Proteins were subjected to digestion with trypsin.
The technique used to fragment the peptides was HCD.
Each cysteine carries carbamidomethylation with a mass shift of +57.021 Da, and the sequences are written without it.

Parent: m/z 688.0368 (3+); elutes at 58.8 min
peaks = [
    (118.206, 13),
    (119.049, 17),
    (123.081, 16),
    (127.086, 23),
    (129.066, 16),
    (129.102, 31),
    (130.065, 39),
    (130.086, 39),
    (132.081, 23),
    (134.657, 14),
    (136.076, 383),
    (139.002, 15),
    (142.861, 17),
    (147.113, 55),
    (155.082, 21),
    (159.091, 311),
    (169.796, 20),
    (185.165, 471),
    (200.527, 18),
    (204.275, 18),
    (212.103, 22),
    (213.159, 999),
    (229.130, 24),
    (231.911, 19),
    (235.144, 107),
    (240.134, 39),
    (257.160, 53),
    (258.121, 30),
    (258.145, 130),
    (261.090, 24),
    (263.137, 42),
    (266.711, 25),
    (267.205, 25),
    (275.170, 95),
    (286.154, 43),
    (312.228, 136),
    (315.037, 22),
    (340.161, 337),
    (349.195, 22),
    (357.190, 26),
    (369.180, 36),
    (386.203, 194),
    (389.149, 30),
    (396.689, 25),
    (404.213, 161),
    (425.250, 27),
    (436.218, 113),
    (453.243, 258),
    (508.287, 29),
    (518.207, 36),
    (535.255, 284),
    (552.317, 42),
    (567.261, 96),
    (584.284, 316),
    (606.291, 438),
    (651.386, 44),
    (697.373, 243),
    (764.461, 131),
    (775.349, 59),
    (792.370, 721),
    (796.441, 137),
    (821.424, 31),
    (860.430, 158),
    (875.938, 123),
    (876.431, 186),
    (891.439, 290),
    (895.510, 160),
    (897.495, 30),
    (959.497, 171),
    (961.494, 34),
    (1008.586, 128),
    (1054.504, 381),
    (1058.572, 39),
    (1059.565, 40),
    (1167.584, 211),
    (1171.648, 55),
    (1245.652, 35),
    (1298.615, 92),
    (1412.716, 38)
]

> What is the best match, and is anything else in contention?
VLVPGGQLMIYVWAMEQK
Probability: 0.99

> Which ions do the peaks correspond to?
m/z 127.086: int(PG-CO)
m/z 129.102: y1-H2O+
m/z 130.086: y1-NH3+
m/z 136.076: imm Y
m/z 147.113: y1+
m/z 155.082: int(PG)
m/z 159.091: imm W
m/z 185.165: a2+
m/z 212.103: int(PGG)
m/z 213.159: b2+
m/z 235.144: int(YV-CO)
m/z 257.160: y2-H2O+
m/z 258.121: int(WA)
m/z 258.145: y2-NH3+
m/z 261.090: int(ME)
m/z 263.137: int(YV)
m/z 275.170: y2+
m/z 286.154: int(VW)
m/z 312.228: b3+
m/z 340.161: int(PGGQ)
m/z 357.190: int(VWA)
m/z 386.203: y3-H2O+
m/z 389.149: int(MEQ)
m/z 396.689: y6++
m/z 404.213: y3+
m/z 453.243: int(PGGQL)
m/z 518.207: int(WAME)
m/z 535.255: y4+
m/z 584.284: int(PGGQLM)
m/z 606.291: y5+
m/z 651.386: b7+
m/z 764.461: b8+
m/z 775.349: y6-NH3+
m/z 792.370: y6+
m/z 875.938: y15++
m/z 891.439: y7+
m/z 895.510: b9+
m/z 1008.586: b10+
m/z 1054.504: y8+
m/z 1167.584: y9+
m/z 1171.648: b11+
m/z 1298.615: y10+

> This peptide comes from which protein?
Probable tRNA methyltransferase 9B (TRMT9B, Q9P272), residues 130 to 147.

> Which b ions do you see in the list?
b2, b3, b7, b8, b9, b10 and b11.

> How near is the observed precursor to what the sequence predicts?
Calculated m/z: 688.0337; error: +4.6 ppm.